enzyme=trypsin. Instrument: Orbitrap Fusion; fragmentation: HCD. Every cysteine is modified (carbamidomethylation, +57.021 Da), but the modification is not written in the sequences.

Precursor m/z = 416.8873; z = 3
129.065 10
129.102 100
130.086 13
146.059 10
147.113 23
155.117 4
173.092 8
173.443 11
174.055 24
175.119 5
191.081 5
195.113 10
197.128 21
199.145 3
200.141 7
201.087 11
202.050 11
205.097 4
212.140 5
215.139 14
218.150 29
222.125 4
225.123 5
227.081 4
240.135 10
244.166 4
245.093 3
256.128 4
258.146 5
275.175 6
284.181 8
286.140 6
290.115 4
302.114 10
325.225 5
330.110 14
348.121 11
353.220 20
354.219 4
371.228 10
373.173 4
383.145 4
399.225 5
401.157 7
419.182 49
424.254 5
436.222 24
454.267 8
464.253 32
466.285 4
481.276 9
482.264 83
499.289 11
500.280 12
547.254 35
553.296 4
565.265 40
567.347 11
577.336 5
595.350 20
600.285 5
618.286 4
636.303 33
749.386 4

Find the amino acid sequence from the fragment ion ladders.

From precursor m/z 416.8873 and charge 3+, the neutral mass comes to 1247.640 Da.

y series, C-terminal end first, starting from the mass of water plus a proton (19.018):
y1 147.113: +128.095 = K
y2 218.150: +71.037 = A
y 436.222: +218.072 = a gap, perhaps A + M(+15.99), or M + S
y 565.265: +129.043 = E
y 636.303: +71.038 = A
y 749.386: +113.083 = L/I
MH+ exceeds the last y ion by 499.26, corresponding to an unresolved gap

The b-ion series, read from the N-terminus, with a start of 1.007 (one proton):
b 371.228: +370.221 = an unresolved gap
b 500.280: +129.052 = E

Combined: [370.221 Da]ELAE[218.072 Da]AK. These steps give only the mass of each gap. Leu and Ile weigh the same, so both are written L.

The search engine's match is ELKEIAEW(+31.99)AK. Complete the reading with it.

370.221 = ELK (calculated 370.222)
218.072 = W(+31.99) (calculated 218.069)
The whole peptide comes to 1247.640 Da, against 1247.640 measured.

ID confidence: 0.90
Labelled peaks: 129.102 y1-H2O, 130.086 y1-NH3, 147.113 y1, 173.092 internal AE-CO, 200.141 y2-H2O, 201.087 internal AE, 215.139 a2, 218.150 y2, 225.123 b2-H2O, 240.135 internal KE-H2O, 258.146 internal KE, 290.115 internal W(+31.99)A, 330.110 internal EW(+31.99)-H2O, 348.121 internal EW(+31.99), 353.220 b3-H2O, 371.228 b3, 436.222 y3, 482.264 b4-H2O, 500.280 b4, 547.254 y4-H2O, 565.265 y4, 595.350 b5-H2O, 618.286 y5-H2O, 636.303 y5, 749.386 y6